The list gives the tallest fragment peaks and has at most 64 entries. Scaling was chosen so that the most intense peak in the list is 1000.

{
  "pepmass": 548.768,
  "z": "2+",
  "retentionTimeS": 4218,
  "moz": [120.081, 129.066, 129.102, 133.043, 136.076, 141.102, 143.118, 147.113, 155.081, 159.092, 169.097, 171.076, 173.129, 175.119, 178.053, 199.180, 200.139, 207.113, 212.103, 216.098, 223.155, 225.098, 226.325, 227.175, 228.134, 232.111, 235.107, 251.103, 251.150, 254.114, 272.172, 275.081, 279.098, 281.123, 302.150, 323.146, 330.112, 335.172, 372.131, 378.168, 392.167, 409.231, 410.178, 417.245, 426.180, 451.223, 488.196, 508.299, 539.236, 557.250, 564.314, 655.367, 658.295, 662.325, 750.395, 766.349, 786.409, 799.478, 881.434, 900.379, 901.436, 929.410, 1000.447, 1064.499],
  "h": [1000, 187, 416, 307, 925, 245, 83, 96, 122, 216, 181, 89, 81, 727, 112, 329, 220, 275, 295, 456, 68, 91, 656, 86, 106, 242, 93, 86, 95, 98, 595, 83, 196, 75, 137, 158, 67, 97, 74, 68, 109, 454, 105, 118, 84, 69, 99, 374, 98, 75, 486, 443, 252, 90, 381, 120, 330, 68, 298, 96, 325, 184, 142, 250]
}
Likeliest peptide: TNMWFLER, 0.99
Modified residues: none | Monoisotopic mass: 1095.5172 Da | Bonds covered: 5 of 7 | From protein: C2 calcium-dependent domain containing 4C (C2cd4c, A0ABK0LDH7) | Taxon: Rattus norvegicus | Order taken from the database: T1-N2, L6-E7
Annotated peaks: immonium F (120.081), immonium W (159.092), y1 (175.119), b2 (216.098), b3-NH3 (330.112), y3 (417.245), y4 (564.314), y5 (750.395), y6 (881.434)
Probably co-isolated: ANHSFTPNC(+57.02)VYDMFVHPR, charge 4, m/z 548.75; its peaks: y2 (272.172), b3 (323.146), y3 (409.231), b4 (410.178), y4 (508.299), b5 (557.250), y5 (655.367), b6 (658.295), y6 (786.409), y7 (901.436), y8 (1064.499)

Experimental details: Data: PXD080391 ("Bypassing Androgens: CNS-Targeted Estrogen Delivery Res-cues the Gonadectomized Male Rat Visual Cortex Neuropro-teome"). The origin of the sample is Rattus norvegicus. The proteins were cleaved with trypsin. Acquired on Orbitrap Exploris 480.